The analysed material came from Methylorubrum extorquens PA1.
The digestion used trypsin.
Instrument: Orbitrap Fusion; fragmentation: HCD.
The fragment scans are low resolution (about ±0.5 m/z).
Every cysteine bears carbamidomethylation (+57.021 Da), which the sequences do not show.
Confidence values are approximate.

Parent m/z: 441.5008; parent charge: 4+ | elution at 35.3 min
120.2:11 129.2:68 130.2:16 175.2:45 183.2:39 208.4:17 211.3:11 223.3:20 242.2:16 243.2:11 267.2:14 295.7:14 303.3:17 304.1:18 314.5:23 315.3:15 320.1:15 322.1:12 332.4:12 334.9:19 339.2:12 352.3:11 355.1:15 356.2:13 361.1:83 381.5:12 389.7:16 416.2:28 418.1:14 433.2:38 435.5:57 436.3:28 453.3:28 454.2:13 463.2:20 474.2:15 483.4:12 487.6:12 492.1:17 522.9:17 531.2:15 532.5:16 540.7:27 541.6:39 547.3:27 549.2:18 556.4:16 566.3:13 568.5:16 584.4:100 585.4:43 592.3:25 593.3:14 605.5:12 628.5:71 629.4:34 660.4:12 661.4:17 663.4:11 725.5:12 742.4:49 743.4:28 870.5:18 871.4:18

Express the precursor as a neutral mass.
1761.974 Da, obtained as 4 × (m/z − 1.00728).

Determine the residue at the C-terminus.
The residue is arginine (R).

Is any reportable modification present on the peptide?
None to report.

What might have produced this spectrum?
KTDAPAVPLKNPGLADR [99%]

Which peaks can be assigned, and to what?
175.2 y1, 361.1 y3, 416.2 b4, 531.2 y5, 556.4 a6, 566.3 b6-H2O, 568.5 b11++, 584.4 b6, 585.4 b6 isotope, 628.5 y6, 629.4 y6 isotope, 742.4 y7, 743.4 y7 isotope, 870.5 y8